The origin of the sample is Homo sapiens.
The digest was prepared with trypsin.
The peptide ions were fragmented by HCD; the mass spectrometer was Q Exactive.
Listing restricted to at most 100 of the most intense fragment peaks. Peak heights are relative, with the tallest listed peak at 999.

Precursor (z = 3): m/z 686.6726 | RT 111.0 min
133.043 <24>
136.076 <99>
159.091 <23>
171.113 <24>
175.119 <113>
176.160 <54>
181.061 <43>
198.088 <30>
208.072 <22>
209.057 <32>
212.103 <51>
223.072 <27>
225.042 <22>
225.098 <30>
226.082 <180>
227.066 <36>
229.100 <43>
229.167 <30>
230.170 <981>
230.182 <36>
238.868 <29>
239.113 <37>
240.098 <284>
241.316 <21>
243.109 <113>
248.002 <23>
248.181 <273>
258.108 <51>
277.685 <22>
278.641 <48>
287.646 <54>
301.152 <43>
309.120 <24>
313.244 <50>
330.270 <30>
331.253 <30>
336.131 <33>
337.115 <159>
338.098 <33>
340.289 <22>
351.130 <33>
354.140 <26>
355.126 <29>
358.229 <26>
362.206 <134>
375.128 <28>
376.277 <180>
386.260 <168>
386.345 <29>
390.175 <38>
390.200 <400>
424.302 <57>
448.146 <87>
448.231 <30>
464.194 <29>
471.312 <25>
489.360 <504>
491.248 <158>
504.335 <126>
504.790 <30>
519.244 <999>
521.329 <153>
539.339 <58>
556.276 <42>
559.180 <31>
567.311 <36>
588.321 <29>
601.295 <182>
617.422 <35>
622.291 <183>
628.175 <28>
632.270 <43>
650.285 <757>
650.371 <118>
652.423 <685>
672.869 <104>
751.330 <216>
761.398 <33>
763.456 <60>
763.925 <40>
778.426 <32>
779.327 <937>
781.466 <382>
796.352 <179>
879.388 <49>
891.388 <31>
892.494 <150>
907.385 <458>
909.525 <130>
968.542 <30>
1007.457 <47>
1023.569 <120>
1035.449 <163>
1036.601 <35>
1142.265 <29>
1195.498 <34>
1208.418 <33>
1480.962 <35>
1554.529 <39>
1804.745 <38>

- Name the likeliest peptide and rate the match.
  [TMT6plex]-C[Carbamidomethyl]EMEQQNQEYK[TMT6plex]I [99%]

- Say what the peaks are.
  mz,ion
519.24,b2
230.17,tag ion
779.33,b4
650.29,b3
652.42,y3
489.36,y2
907.39,b5
390.20,b1
781.47,y4
240.10,int EQ-H2O
751.33,a4
622.29,a3
1035.45,b6
491.25,a2
521.33,int YK[TMT6plex]
892.49,y5-NH3
362.21,a1
909.53,y5
1023.57,y6
650.37,int EYK[TMT6plex]
243.11,int QN
136.08,immonium Y
763.46,y4-H2O
258.11,int EQ
879.39,a5
632.27,b3-H2O
567.31,y7-H2O^2
778.43,int QEYK[TMT6plex]
133.04,immonium C(cam)

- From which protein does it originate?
  Keratin, type I cytoskeletal 14 (KRT14, P02533), residues 389 to 400; number of other genes with the same peptide: 1.

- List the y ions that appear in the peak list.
  y2, y3, y4, y5 and y6.